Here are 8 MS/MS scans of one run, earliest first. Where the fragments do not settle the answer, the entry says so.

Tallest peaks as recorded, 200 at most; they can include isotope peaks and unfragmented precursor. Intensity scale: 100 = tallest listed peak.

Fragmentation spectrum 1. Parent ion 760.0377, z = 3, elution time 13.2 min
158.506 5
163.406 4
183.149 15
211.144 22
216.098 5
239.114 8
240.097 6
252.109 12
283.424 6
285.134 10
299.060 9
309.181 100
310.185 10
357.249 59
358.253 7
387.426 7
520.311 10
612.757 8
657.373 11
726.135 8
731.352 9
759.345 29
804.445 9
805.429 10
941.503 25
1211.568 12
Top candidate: QQHNNTGESVELHFHYPIK (confidence 0.90)
Theoretical neutral mass: 2277.0927 Da
Peak annotations: y3 357.249, y4 520.311, y5 657.373, y6 804.445, y7 941.503, b11(2+) 612.757, b2-H2O 239.114, b2-NH3 240.097, y3 iso1 358.253

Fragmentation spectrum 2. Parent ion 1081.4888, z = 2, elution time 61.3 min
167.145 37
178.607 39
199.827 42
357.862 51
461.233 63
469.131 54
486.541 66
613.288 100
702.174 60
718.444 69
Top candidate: RGHFDAGEFVEHFGDENAK (confidence 0.60)
Peak annotations: y4 461.233, b5 613.288

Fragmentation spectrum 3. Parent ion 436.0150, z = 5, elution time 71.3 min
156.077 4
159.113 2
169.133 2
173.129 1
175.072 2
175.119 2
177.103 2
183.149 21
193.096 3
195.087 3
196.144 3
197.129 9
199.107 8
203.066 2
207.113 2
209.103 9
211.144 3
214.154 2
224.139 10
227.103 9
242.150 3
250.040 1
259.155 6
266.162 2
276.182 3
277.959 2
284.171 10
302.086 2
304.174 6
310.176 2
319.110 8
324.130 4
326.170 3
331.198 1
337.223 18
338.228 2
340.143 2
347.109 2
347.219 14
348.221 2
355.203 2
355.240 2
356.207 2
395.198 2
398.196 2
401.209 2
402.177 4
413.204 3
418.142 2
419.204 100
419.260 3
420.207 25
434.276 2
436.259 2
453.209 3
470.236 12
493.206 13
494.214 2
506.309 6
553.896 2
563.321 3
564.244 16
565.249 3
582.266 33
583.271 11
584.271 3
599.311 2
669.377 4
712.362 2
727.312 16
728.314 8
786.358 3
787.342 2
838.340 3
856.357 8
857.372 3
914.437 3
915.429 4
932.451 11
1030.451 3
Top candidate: RFDYPIDSLHGYEIDAHK (confidence 0.90)
Theoretical neutral mass: 2175.0385 Da
Peak annotations: y2 284.171, y3 355.203, y4 470.236, y6 712.362, y8 932.451, b2 304.174, b3 419.204, b4 582.266, y2-H2O 266.162, y4-NH3 453.209, y8-H2O 914.437, y8-NH3 915.429, b3-NH3 402.177, a2 276.182, internal DS-CO 175.072, internal PI-CO 183.149, internal HG 195.087, internal DS 203.066, internal AH 209.103, internal PI 211.144, internal DAH 324.130, internal PID 326.170, internal PIDS 413.204, b3 iso1 420.207, b4 iso1 583.271, b4 iso2 584.271

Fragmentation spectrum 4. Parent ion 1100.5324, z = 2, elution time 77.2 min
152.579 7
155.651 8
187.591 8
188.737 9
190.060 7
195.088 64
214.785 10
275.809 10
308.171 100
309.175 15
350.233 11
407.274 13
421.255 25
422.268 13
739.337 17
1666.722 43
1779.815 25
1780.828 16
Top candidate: GHLILGEVEQDNGVFESSGGR (confidence 0.90)
Theoretical neutral mass: 2199.0556 Da; Protein match: Phosphoribosylamine--glycine ligase (purD, O25817)
Peak annotations: y7 739.337, y16 1666.722, y17 1779.815, b2 195.088, b3 308.171, b4 421.255, b3 iso1 309.175, y17 iso1 1780.828

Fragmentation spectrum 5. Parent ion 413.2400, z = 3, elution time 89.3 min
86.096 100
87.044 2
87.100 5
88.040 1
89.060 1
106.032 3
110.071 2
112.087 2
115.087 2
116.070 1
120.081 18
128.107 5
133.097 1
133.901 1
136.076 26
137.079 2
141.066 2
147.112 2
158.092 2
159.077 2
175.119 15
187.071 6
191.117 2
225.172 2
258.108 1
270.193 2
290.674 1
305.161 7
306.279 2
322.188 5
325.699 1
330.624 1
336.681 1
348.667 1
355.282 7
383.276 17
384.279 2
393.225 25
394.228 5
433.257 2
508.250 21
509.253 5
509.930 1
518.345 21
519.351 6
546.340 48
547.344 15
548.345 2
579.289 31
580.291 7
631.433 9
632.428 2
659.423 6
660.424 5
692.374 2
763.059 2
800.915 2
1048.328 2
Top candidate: RLLYIADAFR (confidence 0.99)
Theoretical neutral mass: 1236.6979 Da; Protein match: Carbamoyl phosphate synthase large chain (carB, O25577)
Peak annotations: y1 175.119, y2 322.188, y3 393.225, y4 508.250, y5 579.289, y6 692.374, b2 270.193, b3 383.276, b4 546.340, b5 659.423, y1-NH3 158.092, y2-NH3 305.161, a3 355.282, a4 518.345, a5 631.433, internal AD-CO 159.077, internal AD 187.071, internal ADA 258.108, imm. L/I 86.096, imm. D 88.040, imm. R-NH3 112.087, imm. F 120.081, imm. Y 136.076, imm. L/I iso1 87.100, imm. Y iso1 137.079, b3 iso1 384.279, y3 iso1 394.228, y4 iso1 509.253, a4 iso1 519.351, b4 iso1 547.344, b4 iso2 548.345, y5 iso1 580.291

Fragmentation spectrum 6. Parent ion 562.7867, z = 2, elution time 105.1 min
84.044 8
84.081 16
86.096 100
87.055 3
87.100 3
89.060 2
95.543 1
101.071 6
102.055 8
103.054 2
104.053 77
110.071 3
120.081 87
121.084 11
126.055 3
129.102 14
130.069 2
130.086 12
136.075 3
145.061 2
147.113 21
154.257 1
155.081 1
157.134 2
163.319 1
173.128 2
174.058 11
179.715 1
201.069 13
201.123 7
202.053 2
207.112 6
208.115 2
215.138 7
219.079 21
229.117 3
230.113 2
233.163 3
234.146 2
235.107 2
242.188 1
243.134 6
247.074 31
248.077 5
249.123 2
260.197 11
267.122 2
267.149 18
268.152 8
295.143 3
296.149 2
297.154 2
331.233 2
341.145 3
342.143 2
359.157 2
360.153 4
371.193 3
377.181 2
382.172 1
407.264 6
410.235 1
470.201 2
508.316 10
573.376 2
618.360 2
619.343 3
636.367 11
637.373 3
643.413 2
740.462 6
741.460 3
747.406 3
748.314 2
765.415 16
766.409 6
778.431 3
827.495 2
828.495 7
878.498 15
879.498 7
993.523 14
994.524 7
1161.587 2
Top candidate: MDLEQTFLK (confidence 0.99)
Theoretical neutral mass: 1123.5583 Da
Peak annotations: y1 147.113, y2 260.197, y3 407.264, y4 508.316, y5 636.367, y6 765.415, y7 878.498, y8 993.523, b2 247.074, y1-H2O 129.102, y1-NH3 130.086, y2-H2O 242.188, y5-H2O 618.360, y5-NH3 619.343, y6-H2O 747.406, a2 219.079, internal DL-CO 201.123, internal LE-CO 215.138, internal DL 229.117, internal QT 230.113, internal LE 243.134, internal TF 249.123, internal EQT-H2O 341.145, internal EQT 359.157, internal LEQ 371.193, internal QTF 377.181, imm. E-H2O 84.044, imm. K-NH3 84.081, imm. L/I 86.096, imm. Q 101.071, imm. E 102.055, imm. M 104.053, imm. F 120.081, imm. L/I iso1 87.100, imm. F iso1 121.084, b2 iso1 248.077, y5 iso1 637.373, y7 iso1 879.498, y8 iso1 994.524
Apparently also in the isolation window: FFSPAQLALK (2+, m/z 561.32): b2 295.143, y3 331.233, y6 643.413, y7 740.462, y8 827.495

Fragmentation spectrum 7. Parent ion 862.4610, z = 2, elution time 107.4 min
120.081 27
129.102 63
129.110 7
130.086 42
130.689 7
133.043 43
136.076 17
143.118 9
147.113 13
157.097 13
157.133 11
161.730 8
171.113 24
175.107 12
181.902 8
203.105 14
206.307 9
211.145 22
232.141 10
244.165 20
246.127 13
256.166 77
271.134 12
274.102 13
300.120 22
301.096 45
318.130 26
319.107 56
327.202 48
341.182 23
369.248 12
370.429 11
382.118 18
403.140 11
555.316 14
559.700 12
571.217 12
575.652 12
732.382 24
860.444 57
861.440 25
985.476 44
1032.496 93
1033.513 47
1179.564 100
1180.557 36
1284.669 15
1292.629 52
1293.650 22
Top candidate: AALALDLANFSAHANPK (confidence 0.90)
Theoretical neutral mass: 1722.9053 Da
Peak annotations: y1 147.113, y2 244.165, y9 985.476, b3 256.166, b4 327.202, b6 555.316, y1-H2O 129.102, y1-NH3 130.086, y3-NH3 341.182, internal ALAL 369.248, imm. F 120.081
Apparently also in the isolation window: GTC[+57.0215]ILFGDGAGAC[+57.0215]VIGR (2+, m/z 862.42): y2 232.141, b3 319.107, y7 732.382, y9 860.444, y11 1032.496, y12 1179.564

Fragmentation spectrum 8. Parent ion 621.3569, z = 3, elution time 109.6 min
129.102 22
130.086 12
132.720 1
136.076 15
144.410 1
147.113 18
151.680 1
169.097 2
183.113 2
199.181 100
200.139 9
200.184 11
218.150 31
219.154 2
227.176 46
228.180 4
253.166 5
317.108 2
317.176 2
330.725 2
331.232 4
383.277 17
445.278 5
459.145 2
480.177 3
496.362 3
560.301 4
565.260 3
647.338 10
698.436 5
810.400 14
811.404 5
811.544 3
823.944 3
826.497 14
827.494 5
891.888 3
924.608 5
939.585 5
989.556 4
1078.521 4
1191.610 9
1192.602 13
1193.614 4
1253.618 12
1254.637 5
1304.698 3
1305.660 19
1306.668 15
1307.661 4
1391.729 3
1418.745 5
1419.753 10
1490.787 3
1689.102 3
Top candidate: ILLLRPAFQYSDNIAK (confidence 0.99)
Theoretical neutral mass: 1861.0462 Da
Peak annotations: y1 147.113, y2 218.150, y3 331.232, y4 445.278, y5 560.301, y6 647.338, y7 810.400, y11 1253.618, b2 227.176, b8 924.608, y1-H2O 129.102, y1-NH3 130.086, y2-H2O 200.139, a2 199.181, internal PA 169.097, internal SDN 317.108, internal LLR 383.277, internal YSDN 480.177, internal LLLR 496.362, imm. Y 136.076, a2 iso1 200.184, y2 iso1 219.154, b2 iso1 228.180, y7 iso1 811.404

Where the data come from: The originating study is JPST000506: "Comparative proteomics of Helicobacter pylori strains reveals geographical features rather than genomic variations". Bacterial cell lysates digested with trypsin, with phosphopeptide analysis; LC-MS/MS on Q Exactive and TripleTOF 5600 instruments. Sample details: organism: Helicobacter pylori. Cleavage enzyme: trypsin.